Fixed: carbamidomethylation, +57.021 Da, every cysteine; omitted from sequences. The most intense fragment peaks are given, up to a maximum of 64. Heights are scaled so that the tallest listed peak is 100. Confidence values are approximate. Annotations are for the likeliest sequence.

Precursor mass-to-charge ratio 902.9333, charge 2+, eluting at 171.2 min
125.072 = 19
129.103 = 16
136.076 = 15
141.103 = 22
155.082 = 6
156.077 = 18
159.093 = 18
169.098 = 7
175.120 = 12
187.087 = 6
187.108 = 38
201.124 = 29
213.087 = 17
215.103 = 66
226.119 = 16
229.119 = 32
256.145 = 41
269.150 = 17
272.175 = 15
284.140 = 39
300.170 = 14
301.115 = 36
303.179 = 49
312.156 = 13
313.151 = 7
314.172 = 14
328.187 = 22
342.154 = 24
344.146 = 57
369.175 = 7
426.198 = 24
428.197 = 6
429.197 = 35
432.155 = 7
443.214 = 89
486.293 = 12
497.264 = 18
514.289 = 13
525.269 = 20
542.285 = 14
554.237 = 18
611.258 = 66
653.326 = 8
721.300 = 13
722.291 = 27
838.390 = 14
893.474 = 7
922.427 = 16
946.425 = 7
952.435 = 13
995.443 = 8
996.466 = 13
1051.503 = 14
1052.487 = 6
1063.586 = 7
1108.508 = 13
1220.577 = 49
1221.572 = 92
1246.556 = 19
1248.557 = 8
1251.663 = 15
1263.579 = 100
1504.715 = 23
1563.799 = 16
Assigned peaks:
- y1+, 156.077
- y2+, 342.154
- y4+, 554.237
- y5+, 611.258
- y7+, 838.390
- y8+, 952.435
- y9+, 1051.503
- y11+, 1263.579
- b2+, 215.103
- b3+, 328.187
- b4+, 443.214
- b5+, 542.285
- y6-H2O+, 721.300
- y6-NH3+, 722.291
- y11-NH3+, 1246.556
- a2+, 187.108
- a5+, 514.289
- int DVP, 312.156
- int DID, 344.146
- int PDVN, 426.198
- int PDVNV, 525.269
- int PDVNVQ, 653.326
- imm(W), 159.093
Peptide call: VDIDVPDVNVQGPDWH (confident)
Formula: C80H117N21O27
Calculated monoisotopic mass: 1803.8428 Da
Precursor error: +5.1 ppm
Matched intensity: 47%
Order not shown by the fragments: V1-D2, P6-D7, V10-Q11, P13-D14

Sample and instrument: This one is from Homo sapiens. Recorded for this sample: material: colon mucosa biopsy (sigmoid); clinical group: healthy control; method: nanoLC C18, Q Exactive Plus, positive DDA, label-free. Frag. method: HCD.